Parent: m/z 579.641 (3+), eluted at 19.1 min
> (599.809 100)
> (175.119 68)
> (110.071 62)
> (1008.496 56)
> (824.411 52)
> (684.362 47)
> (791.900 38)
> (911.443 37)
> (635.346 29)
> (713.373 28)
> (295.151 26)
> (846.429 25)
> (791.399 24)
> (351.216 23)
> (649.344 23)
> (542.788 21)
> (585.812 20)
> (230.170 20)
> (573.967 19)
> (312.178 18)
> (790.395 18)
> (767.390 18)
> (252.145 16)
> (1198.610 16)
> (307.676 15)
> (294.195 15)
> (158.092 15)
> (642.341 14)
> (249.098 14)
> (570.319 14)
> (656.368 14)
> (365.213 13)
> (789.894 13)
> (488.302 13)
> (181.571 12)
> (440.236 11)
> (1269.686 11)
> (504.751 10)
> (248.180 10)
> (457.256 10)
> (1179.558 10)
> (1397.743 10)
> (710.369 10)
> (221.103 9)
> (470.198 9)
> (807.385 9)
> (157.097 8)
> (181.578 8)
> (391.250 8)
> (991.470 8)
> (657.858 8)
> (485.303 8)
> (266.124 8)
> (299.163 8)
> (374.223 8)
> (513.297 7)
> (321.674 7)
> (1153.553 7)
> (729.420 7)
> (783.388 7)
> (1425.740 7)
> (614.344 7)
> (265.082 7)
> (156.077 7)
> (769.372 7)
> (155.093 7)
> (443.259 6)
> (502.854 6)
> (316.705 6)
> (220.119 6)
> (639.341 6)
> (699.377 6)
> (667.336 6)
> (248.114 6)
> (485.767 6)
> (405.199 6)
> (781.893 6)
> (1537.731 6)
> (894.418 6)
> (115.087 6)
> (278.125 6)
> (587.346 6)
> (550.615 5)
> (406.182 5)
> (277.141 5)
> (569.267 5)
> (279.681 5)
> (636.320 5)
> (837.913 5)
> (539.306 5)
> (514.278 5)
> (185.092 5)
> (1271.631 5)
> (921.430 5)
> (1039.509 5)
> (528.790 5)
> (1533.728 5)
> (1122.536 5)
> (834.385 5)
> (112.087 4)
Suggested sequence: (+229.16)-GSR(+28.03)GNPSGGGNVQHR
Conf.: 70%
Alternatives: none
Precursor neutral mass: 1735.901 Da
What each peak is: 110.071: H immonium | 112.087: R-NH3 immonium | 157.097: internal-PS-CO | 158.092: y1-NH3 | 175.119: y1 | 185.092: internal-PS | 230.170: whole tag | 266.124: internal-QH | 279.681: b3++ | 295.151: y2-NH3 | 312.178: y2 | 365.213: b5++ | 374.223: b2 | 440.236: y3 | 457.256: b7++ | 470.198: internal-PSGGGN | 485.767: b8++ | 504.751: y10++ | 514.278: b9++ | 539.306: y4 | 542.788: b10++ | 573.967: parent-NH3+++ | 599.809: b11++ | 636.320: y5-NH3 | 649.344: b12++ | 710.369: y6 | 713.373: b13++ | 729.420: b5 | 767.390: y7 | 807.385: y8-NH3 | 824.411: y8 | 894.418: y9-NH3 | 911.443: y9 | 991.470: y10-NH3 | 1008.496: y10 | 1122.536: y11 | 1179.558: y12 | 1198.610: b11 | 1397.743: a13 | 1425.740: b13

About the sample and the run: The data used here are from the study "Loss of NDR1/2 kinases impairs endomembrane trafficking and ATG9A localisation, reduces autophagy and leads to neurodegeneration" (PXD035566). The sample under study is from Mus musculus. Sample conditions: strain: C57BL/6J background; material: hippocampus; time: postnatal day 20; extract: total proteome (phospho-enrichment flow-through), high-pH reversed-phase fraction; tmt mix: 5 control and 5 Ndr1/2 double knockout hippocampi; fraction: high-pH fraction 4. Proteins were cut into peptides with trypsin. The measurements used Orbitrap Eclipse as the mass spectrometer and HCD for fragmentation.